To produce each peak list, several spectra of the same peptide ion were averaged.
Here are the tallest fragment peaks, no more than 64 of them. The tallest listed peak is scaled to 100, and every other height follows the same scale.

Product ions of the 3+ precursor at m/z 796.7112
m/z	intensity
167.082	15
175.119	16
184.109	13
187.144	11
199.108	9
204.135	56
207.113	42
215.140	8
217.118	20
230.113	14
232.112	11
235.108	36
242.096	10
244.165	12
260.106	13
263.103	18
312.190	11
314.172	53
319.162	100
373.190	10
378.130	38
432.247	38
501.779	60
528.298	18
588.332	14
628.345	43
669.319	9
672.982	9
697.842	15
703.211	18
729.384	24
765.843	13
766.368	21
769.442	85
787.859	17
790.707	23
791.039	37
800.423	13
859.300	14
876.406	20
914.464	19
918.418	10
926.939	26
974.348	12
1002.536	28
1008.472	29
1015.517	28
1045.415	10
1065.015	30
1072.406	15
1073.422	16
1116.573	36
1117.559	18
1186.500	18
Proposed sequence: QMLYTGYHYNDGPSAVRYPR, 90%
PTMs: none; Monoisotopic mass: 2387.1117 Da; Matched intensity: 28%; Organism: Escherichia coli
Explained peaks: 175.119: y1+, 1002.536: y9+, 501.779: y9++, 697.842: y12++, 766.368: y13++, 876.406: y15++, 926.939: y16++, 1008.472: y17++, 1065.015: y18++, 260.106: b2+, 373.190: b3+, 918.418: y16-NH3++, 242.096: b2-H2O+, 232.112: a2+, 790.707: precursor-H2O+++, 791.039: precursor-NH3+++

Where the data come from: organism=Escherichia coli. Spectra were acquired by HCD fragmentation.